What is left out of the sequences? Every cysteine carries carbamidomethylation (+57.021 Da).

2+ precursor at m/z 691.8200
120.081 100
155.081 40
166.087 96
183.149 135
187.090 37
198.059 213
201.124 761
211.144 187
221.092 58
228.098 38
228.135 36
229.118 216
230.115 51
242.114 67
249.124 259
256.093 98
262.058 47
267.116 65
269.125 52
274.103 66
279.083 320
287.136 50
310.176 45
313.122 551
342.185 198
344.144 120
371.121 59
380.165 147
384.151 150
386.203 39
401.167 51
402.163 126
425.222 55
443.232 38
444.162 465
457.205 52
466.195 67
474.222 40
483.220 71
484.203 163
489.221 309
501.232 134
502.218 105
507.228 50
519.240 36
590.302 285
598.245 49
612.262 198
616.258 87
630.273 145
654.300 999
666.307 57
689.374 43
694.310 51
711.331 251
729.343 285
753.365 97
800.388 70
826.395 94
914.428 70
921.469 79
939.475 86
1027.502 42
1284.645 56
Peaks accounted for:
y5 654.300
a2 201.124
y2 313.122
y3 444.162
int MM[Oxidation] 279.083
int PIMM[Oxidation] 489.221
b7 729.343
y5-CH4SO 590.302
y2-CH4SO 249.124
b7-H2O 711.331
b2 229.118
b6-H2O 612.262
int PIM 342.185
int PI 211.144
b5-H2O 484.203
y3-CH4SO 380.165
b6 630.273
int PI-CO 183.149
int DGTQ 402.163
b3 344.144
b5 502.218
imm(F) 120.081
int DGT-H2O 256.093
y6 753.365
y1 166.087
b8 826.395
b9 939.475
b9-H2O 921.469
int DGT 274.103
int GTQ-H2O 269.125
int TQ 230.115
b4 401.167
int GTQ 287.136
y6-CH4SO 689.374
a5 474.222
int GTQV 386.203
int QV 228.135
ID: DIDGTQVPIMM[Oxidation]F, 0.99
PTMs: oxidation on M11
Elemental formula: C60H95N13O20S2
Monoisotopic mass: 1381.6258 Da
Explained intensity: 80%
Bond coverage: 10 of 11

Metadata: Species in the dataset: Spodoptera frugiperda and Trichoplusia ni. Sample details: strain: High Five; material: cells; extract: tryptic peptides, high pH reversed-phase prefractionated; method: MaxQuant Andromeda peak list, HCD FTMS. Digested with trypsin. Fragments with a clear isotope pattern were recalculated as singly charged ions.